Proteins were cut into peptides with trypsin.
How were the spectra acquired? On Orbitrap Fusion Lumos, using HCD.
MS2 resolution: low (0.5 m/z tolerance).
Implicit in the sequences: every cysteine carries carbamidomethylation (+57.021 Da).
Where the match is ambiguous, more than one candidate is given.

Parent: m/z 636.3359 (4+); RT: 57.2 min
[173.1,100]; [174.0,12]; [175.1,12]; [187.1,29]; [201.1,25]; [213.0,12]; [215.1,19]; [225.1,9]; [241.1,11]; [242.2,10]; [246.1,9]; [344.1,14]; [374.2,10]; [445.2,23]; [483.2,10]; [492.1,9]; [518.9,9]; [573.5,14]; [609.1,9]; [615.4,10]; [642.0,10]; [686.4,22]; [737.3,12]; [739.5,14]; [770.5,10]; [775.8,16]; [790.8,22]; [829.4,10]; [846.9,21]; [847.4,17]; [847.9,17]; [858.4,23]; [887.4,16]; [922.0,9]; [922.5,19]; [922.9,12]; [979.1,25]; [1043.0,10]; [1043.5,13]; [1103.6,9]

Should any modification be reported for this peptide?
No reportable modification.

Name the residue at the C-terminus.
Arginine, symbol R.

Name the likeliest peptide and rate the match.
SIQEELQQLRQSSEAEIQAKAR - near certain

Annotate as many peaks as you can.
{"a2": 173.1, "b2": 201.1, "y4": 445.2, "y15(2+)": 858.4, "y6": 686.4, "y18(2+)": 1043.5, "y1": 175.1, "y13(2+)": 737.3, "b14(2+)": 829.4, "y3": 374.2, "y16(2+)": 922.0, "y2": 246.1, "y13(3+)": 492.1}

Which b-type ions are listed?
b2 and b14.

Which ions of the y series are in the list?
y1, y2, y3, y4, y6, y13, y15, y16 and y18.